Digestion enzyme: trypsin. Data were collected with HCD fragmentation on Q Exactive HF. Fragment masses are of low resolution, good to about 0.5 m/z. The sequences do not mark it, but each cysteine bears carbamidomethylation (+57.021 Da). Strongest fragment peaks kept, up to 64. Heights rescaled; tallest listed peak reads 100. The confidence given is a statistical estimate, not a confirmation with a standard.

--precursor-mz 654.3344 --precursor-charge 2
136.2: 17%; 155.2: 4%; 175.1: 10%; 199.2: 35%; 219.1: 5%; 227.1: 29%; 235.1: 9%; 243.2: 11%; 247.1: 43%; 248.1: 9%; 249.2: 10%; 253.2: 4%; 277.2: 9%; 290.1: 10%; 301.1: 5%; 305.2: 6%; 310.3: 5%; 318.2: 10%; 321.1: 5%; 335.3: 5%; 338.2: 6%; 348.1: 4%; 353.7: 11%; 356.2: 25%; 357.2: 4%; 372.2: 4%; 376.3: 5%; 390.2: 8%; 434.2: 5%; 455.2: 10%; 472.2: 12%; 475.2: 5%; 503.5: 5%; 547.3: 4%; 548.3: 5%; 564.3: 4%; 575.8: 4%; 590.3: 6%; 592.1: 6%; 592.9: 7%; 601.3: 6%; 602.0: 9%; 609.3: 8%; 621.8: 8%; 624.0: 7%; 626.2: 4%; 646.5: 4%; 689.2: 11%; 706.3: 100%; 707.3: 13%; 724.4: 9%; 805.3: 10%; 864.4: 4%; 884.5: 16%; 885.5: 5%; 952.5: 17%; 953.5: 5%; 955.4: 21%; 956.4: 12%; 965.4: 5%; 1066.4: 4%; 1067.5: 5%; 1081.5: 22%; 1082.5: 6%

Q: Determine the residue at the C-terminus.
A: R (arginine).

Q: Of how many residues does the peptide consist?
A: Residue count: 10.

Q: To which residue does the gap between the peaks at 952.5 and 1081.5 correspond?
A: Gap: 129.0 | Match: glutamate (E) | Residue mass: 129.0

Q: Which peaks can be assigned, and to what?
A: 175.1 is y1; 199.2 is a2; 227.1 is b2; 335.3 is y2; 338.2 is b3-H2O; 353.7 is y5++; 356.2 is b3; 357.2 is b3 isotope; 455.2 is y3-NH3; 472.2 is y3; 475.2 is a4; 592.1 is y4-NH3; 609.3 is y4; 689.2 is y5-NH3; 706.3 is y5; 707.3 is y5 isotope; 805.3 is y6; 952.5 is y7; 953.5 is y7 isotope; 955.4 is b8-H2O; 956.4 is b8-H2O isotope; 1081.5 is y8; 1082.5 is y8 isotope

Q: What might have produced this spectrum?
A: LLEFVPHHCR (confidence 99%)

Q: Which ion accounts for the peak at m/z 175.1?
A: The peak at m/z 175.1 is y1: the last residue (R), charge 1+.

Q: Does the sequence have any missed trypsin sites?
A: The peptide contains none.